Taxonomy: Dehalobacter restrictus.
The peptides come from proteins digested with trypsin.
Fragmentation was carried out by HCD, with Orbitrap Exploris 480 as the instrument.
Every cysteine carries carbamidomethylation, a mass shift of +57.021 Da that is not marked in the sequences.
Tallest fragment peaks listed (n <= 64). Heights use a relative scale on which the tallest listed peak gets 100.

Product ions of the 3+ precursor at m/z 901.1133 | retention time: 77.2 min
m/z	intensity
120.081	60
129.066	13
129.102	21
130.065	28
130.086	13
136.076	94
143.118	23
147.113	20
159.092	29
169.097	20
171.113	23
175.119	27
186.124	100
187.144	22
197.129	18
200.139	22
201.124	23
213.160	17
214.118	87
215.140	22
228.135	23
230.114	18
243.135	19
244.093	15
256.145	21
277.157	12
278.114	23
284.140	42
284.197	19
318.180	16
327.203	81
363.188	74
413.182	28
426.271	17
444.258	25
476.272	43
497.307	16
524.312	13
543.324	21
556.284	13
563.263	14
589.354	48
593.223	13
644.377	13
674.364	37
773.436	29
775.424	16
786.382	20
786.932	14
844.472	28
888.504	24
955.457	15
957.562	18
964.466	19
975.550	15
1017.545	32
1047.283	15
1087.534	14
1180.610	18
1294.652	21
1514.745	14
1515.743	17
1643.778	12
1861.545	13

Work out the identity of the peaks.
147.11 y1 +K
363.19 y3 +SE
476.27 y4 +I
589.35 y5 +L
888.50 y8 +DAI
1017.55 y9 +E
1180.61 y10 +Y
1294.65 y11 +N
1514.75 y13 +GY
1643.78 y14 +E
214.12 b2 +NV
327.20 b3 +L
426.27 b4 +V
497.31 b5 +A
644.38 b6 +F
775.42 b7 +M
129.10 y1-H2O
130.09 y1-NH3
186.12 a2
143.12 int. VA-CO
171.11 int. VA
201.12 int. IS
213.16 int. VL
256.15 int. PW-CO
278.11 int. YN
284.14 int. PW
284.20 int. LVA
318.18 int. VAF
413.18 int. PWE
120.08 imm. F
136.08 imm. Y
159.09 imm. W
1515.74 y13 13C

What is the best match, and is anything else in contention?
{"NVLVAFMPWEGYNYEDAILISEK": 0.99}